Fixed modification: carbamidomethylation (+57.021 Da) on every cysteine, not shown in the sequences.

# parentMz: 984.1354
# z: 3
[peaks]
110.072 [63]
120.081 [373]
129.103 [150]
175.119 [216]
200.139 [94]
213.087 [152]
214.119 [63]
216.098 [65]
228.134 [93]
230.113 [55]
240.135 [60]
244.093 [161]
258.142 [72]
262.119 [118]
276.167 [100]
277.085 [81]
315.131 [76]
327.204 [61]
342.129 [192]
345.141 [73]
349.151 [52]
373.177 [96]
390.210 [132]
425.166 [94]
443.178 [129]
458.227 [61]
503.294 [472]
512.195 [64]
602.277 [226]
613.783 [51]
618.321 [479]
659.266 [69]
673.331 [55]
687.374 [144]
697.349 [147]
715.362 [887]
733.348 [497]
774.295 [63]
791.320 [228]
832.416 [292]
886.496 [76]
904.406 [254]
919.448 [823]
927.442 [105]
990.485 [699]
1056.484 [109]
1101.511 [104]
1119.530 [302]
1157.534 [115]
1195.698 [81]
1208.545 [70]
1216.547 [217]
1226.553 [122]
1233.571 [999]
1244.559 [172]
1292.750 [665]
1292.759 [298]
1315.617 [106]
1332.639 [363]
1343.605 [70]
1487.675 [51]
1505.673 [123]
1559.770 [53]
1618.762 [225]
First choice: KEDTGALPDETSFNLVNEASVDDLNTR
Confidence in the match: 0.99
Modified residues: none
Monoisotopic mass: 2949.3840 Da
Share of listed intensity explained: 79%
Bonds covered: 21 of 26
Ions assigned: y11 at 1233.571 | b7 at 715.362 | y8 at 919.448 | y9 at 990.485 | y6 at 733.348 | y5 at 618.321 | y4 at 503.294 | immonium F at 120.081 | y12 at 1332.639 | y10 at 1119.530 | y7 at 832.416 | b6 at 602.277 | b15 at 1618.762 | y11-NH3 at 1216.547 | y1 at 175.119 | internal-PDE at 342.129 | b12 at 1244.559 | internal-NE at 244.093 | internal-PD at 213.087 | b7-H2O at 697.349 | y3 at 390.210 | internal-PDET at 443.178 | b14 at 1505.673 | b12-H2O at 1226.553 | internal-FN at 262.119 | b11 at 1157.534 | b10 at 1056.484 | y12-NH3 at 1315.617 | b9 at 927.442 | y10-H2O at 1101.511 | y2 at 276.167 | internal-NL-CO at 200.139 | internal-NL at 228.134 | internal-NEA at 315.131 | internal-DTGA at 345.141 | b2 at 258.142 | internal-NT at 216.098 | internal-VN at 214.119 | internal-NLV at 327.204 | b2-H2O at 240.135 | internal-TGA at 230.113 | y14 at 1559.770 | internal-SFN at 349.151 | b12-H2O++ at 613.783 | b14-H2O at 1487.675

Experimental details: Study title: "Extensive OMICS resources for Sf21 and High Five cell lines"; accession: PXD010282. The study's record names Spodoptera frugiperda and Trichoplusia ni. Sample details: strain: Sf21; material: cells; extract: tryptic peptides, high pH reversed-phase prefractionated; method: MaxQuant Andromeda peak list, HCD FTMS. Digested with trypsin. These are deconvoluted peaks, so an ion of higher charge, the precursor included, can appear at its 1+ m/z.